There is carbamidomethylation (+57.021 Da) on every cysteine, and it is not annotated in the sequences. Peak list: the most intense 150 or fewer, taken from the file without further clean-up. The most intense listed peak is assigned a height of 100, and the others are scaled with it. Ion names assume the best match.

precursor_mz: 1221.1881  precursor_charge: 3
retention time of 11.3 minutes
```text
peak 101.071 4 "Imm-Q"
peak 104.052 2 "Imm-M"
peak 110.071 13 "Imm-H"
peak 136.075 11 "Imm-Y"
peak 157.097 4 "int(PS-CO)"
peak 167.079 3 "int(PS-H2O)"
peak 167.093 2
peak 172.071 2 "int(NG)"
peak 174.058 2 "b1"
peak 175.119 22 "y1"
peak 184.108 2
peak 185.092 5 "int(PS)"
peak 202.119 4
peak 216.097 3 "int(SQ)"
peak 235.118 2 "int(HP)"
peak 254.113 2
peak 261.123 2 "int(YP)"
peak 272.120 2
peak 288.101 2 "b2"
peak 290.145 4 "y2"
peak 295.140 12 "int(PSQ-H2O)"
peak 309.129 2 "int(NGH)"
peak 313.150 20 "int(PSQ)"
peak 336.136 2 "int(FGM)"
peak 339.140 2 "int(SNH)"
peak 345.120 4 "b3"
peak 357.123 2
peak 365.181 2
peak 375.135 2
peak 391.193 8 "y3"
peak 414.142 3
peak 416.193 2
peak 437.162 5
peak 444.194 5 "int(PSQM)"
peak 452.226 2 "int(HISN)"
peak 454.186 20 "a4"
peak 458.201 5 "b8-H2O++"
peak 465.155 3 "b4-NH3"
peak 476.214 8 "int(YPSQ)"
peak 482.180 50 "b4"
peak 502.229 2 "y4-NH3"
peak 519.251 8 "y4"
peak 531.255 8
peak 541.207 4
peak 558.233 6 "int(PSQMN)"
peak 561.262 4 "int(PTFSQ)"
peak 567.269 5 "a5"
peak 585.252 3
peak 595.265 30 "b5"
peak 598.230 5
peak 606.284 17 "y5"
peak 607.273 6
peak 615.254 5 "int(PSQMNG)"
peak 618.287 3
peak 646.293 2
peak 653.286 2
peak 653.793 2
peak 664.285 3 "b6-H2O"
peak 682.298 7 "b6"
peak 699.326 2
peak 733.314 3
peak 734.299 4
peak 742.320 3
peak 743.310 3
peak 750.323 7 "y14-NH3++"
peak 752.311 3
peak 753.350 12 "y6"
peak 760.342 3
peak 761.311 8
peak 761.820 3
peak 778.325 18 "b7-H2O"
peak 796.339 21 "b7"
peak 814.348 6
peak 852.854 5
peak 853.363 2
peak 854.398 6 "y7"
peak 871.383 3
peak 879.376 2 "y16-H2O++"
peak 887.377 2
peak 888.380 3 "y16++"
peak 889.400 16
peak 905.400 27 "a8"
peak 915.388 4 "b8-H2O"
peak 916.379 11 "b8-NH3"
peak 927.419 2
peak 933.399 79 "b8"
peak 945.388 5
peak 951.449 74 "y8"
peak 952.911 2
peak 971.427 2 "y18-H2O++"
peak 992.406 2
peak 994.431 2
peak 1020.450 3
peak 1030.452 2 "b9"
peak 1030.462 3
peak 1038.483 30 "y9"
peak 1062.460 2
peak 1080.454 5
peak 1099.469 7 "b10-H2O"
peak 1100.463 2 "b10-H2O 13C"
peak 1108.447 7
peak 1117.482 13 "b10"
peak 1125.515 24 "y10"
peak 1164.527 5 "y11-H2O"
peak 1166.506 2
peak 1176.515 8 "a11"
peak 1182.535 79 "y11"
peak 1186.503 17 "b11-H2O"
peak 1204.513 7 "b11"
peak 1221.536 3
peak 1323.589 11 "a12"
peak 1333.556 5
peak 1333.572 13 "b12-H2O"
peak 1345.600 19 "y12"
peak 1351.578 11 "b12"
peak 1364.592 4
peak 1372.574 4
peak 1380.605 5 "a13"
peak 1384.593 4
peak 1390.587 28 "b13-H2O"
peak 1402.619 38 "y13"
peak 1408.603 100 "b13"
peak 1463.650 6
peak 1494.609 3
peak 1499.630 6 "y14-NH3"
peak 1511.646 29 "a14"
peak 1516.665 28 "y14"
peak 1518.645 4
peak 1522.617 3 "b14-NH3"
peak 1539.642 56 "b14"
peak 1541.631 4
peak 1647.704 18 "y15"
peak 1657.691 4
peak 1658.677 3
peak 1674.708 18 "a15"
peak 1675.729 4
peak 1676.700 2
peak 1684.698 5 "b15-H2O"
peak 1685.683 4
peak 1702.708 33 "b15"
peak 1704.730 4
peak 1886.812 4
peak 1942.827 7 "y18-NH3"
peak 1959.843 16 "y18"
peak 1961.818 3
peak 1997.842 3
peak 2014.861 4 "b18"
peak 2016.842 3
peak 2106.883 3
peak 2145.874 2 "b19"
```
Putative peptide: [+42.0106]-MNGHISNHPSSFGMYPSQMNGYGSSPTFSQTDR
Posterior probability: 99%
Modified residues: acetylation on the N-terminus
Monoisotopic mass: 3660.5457 Da
Matched intensity: 84%
Backbone bonds with an ion: 31 of 32
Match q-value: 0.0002
Precursor neutral mass: 3660.542 Da

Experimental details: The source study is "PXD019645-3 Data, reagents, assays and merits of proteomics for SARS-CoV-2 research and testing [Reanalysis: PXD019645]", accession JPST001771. Digestion enzyme: trypsin. The instrument used was Orbitrap Fusion Lumos.